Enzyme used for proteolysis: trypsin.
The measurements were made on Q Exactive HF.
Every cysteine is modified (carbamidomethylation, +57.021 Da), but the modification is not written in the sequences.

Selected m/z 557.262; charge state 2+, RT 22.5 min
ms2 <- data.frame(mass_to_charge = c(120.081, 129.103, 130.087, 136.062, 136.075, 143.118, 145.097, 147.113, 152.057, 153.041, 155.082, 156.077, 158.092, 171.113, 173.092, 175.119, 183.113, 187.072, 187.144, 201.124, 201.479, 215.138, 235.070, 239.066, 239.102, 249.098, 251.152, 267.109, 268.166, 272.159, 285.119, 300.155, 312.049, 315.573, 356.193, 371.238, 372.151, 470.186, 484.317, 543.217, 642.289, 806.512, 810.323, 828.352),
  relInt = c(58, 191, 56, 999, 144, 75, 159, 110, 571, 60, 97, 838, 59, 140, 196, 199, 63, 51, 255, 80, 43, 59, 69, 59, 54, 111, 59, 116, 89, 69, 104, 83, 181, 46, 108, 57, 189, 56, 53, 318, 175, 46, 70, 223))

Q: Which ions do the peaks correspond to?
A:
156.08 y1
285.12 y2
372.15 y3
543.22 y5
642.29 y6
828.35 y8
173.09 b2
267.11 y2-H2O
155.08 b2-H2O
268.17 b3-H2O
145.10 a2
272.16 int(TIG)
300.16 int(IGE)

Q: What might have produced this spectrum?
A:
  ATIGEVGNSEH (0.99)

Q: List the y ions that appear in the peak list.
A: y1, y2, y3, y5, y6 and y8.

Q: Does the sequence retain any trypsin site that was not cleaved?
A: No missed cleavages.

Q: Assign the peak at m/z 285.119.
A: The peak at m/z 285.119 is the ion y2, which here means the last 2 residues (EH), charge 1+.

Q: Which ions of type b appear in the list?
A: b2.